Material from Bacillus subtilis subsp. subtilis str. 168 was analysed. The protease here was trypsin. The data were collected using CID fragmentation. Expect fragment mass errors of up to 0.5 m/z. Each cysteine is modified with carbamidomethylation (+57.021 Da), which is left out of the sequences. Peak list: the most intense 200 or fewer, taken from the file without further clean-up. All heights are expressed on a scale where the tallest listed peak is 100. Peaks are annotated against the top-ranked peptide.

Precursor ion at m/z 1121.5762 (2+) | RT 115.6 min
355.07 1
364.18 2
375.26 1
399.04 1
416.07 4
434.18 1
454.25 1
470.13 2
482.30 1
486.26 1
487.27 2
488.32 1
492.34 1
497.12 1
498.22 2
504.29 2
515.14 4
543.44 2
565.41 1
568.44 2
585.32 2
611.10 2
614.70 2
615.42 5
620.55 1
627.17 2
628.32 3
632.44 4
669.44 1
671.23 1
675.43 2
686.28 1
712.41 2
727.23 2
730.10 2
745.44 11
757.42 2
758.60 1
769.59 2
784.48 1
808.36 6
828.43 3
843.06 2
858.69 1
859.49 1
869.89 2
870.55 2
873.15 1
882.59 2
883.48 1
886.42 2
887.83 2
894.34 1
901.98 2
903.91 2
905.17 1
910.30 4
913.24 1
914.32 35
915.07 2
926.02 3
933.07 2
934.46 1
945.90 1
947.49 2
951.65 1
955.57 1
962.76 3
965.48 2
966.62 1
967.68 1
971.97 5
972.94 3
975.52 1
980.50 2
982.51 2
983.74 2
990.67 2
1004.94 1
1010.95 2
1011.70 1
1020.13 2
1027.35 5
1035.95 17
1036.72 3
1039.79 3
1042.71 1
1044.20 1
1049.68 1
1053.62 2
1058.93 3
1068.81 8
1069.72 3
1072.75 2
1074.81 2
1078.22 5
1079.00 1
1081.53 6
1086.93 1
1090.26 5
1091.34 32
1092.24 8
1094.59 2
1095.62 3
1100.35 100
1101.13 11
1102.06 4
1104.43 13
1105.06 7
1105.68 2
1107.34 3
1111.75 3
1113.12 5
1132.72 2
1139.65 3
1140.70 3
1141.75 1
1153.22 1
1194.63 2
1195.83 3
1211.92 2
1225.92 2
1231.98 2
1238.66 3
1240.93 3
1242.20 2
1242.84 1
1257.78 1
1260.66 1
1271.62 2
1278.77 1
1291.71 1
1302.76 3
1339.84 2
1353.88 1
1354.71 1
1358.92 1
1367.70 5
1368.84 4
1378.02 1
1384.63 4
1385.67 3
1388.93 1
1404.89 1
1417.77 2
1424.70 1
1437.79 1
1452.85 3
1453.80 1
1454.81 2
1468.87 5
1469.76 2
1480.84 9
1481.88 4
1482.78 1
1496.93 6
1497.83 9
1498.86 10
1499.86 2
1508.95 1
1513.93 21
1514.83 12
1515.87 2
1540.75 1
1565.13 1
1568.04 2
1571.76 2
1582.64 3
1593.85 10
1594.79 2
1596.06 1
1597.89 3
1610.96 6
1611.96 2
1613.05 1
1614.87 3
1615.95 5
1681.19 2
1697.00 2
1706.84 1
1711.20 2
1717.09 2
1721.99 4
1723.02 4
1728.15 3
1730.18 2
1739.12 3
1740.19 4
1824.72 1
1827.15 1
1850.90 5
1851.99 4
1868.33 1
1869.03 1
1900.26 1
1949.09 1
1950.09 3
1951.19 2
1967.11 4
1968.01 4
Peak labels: 498.22 is b4-NH3+ | 615.42 is y5-NH3+ | 628.32 is b5+ | 632.44 is y5+ | 712.41 is b6-NH3+ | 745.44 is y6+ | 914.32 is y15++ | 965.48 is b8-NH3+ | 966.62 is b8-NH3+ M+1 | 982.51 is b8+ | 1035.95 is y17++ | 1094.59 is b9-NH3+ | 1111.75 is b9+ | 1271.62 is b10+ | 1367.70 is b11-NH3+ | 1368.84 is b11-NH3+ M+1 | 1480.84 is b12-NH3+ | 1481.88 is b12-NH3+ M+1 | 1496.93 is y12-NH3+ | 1497.83 is b12+ | 1498.86 is b12+ M+1 | 1513.93 is y12+ | 1514.83 is y12+ M+1 | 1593.85 is b13-NH3+ | 1594.79 is b13-NH3+ M+1 | 1597.89 is y13-NH3+ | 1610.96 is b13+ | 1611.96 is b13+ M+1 | 1614.87 is y13+ | 1721.99 is b14-NH3+ | 1723.02 is b14-NH3+ M+1 | 1728.15 is y14+ | 1739.12 is b14+ | 1740.19 is b14+ M+1 | 1850.90 is b15-NH3+ | 1851.99 is b15-NH3+ M+1 | 1950.09 is b16-NH3+ | 1951.19 is b16-NH3+ M+1 | 1967.11 is b16+ | 1968.01 is b16+ M+1
Shortlist:
* [Carbamyl]-EQDVLTPRECLILQEVEK [very likely, 85%]
Modifications: carbamylation on the N-terminus
Molecular formula: C95H160N26O34S
Theoretical neutral mass: 2241.1311 Da
Observed mass: 2241.138 Da
Order not shown by the fragments: Q2-D3, P7-R8, E15-V16, E17-K18